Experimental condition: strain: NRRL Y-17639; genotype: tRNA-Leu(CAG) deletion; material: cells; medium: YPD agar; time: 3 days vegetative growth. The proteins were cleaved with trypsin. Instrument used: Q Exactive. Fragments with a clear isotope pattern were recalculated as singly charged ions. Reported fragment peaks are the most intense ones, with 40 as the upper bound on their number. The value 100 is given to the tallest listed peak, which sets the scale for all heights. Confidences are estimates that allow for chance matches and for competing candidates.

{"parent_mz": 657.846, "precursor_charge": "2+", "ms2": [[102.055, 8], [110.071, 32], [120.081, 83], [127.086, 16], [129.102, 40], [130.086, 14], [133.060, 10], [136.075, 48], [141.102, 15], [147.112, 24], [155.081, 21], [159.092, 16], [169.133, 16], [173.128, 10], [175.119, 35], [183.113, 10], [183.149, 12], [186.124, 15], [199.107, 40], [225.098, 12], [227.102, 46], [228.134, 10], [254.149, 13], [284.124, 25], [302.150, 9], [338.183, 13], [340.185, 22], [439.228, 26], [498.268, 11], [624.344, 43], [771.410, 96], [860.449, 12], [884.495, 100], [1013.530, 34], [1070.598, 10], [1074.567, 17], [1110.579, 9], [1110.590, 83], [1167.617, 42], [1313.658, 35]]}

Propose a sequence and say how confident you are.
FGPELFK(cam)TYR, 0.90

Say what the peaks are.
imm E = 102.06, imm F = 120.08, internal GP-CO = 127.09, imm Y = 136.08, internal GP = 155.08, y1 = 175.12, internal PE-CO = 199.11, internal PE = 227.10, internal GPE = 284.12, b3 = 302.15, y2 = 338.18, internal PEL = 340.19, y3 = 439.23, y7-H2O++ = 498.27, y4 = 624.34, y5 = 771.41, y6 = 884.50, y7 = 1013.53, y8 = 1110.59, y9 = 1167.62

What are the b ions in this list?
b3.

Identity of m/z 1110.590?
The peak at m/z 1110.590 is y8: the last 8 residues (PELFKTYR), charge 1+.